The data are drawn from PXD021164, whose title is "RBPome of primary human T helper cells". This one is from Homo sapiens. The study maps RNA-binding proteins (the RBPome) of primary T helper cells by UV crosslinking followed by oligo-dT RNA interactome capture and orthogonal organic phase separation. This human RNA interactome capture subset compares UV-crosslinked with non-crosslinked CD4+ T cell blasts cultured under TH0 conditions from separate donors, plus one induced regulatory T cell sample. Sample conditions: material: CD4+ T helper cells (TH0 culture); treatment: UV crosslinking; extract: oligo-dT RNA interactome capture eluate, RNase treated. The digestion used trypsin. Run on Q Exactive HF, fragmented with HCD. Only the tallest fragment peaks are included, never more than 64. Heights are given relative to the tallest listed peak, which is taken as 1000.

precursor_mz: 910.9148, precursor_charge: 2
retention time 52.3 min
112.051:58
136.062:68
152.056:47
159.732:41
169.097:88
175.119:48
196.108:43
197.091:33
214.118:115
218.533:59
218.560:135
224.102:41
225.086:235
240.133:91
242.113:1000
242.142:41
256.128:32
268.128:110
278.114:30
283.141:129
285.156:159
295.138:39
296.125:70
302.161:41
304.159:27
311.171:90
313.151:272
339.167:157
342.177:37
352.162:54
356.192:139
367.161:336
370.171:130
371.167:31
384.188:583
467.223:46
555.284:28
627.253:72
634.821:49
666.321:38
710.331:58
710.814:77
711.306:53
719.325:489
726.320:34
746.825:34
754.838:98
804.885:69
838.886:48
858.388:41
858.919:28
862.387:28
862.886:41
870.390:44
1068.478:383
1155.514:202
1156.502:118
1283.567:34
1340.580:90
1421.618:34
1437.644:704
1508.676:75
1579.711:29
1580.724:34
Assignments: y1 +R (175.119), y2 +E (304.159), y3 +Y (467.223), y4 +C(+57.02) (627.253), y5 +V (726.320), y7 +GS (870.390), y9 +PT (1068.478), y10 +S (1155.514), y11 +Q (1283.567), y12 +G (1340.580), y13 +P (1437.644), y13^2 (719.325), y14 +A (1508.676), y14^2 (754.838), y15 +A (1579.711), y16^2 +P (838.886), b2 +(+57.02)-SP (242.113), b3 +A (313.151), b4 +A (384.188), b7 +PGQ (666.321), y13-17^2 (710.814), b2-18 (224.102), b3-18 (295.138), a2 (214.118), a3 (285.156), a4 (356.192), internal PA (169.097), internal PAA (240.133), internal PTG (256.128), internal PGQ (283.141), internal PGQS (370.171), y15 isotope (1580.724)
Match: (+57.02)-SPAAPGQSPTGSVC(+57.02)YER
Posterior probability: 0.85
Modifications: carbamidomethylation on the N-terminus and carbamidomethylation on C14
Formula: C75H117N23O28S
Calculated mass: 1819.8159 Da
Intensity explained: 70%
Cleavages seen: 14 of 16
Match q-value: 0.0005
Protein: Cold shock domain-containing protein E1 (CSDE1, O75534)
Taxon: Homo sapiens
Measured neutral mass: 1819.815 Da